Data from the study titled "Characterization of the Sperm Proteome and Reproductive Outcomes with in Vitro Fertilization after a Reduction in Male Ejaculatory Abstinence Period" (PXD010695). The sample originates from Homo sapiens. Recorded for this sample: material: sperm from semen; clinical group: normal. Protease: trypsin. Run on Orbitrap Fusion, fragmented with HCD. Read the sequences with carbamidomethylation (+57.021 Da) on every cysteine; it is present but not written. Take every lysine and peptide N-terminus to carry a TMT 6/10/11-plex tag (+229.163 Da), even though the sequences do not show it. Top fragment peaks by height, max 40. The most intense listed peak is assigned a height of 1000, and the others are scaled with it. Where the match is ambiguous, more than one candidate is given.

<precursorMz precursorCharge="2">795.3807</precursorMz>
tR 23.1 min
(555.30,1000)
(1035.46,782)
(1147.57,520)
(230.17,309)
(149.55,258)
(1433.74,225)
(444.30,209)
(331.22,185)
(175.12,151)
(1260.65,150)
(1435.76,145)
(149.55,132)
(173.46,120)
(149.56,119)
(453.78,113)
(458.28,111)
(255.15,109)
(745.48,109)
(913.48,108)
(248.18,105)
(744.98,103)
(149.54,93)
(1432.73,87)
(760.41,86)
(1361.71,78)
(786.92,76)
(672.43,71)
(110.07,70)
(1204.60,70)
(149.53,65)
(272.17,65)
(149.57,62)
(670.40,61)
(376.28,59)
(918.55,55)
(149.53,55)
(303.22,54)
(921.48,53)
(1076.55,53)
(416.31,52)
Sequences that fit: {"LDCSASGDPWPR": "90%"}
Elemental formula: C65[13C]4H105N18[15N]O22S | Mass error: -2.4 ppm | Explained intensity: 40% | Bonds covered: 4 of 11 | Taxon: Homo sapiens | Residues whose order the peaks leave open: L1-D2, C3-D8, P9-W10
Ions assigned:
y1	175.12
whole tag	230.17
y2-NH3	255.15
y2	272.17
b2	458.28
y4	555.30
b8	1035.46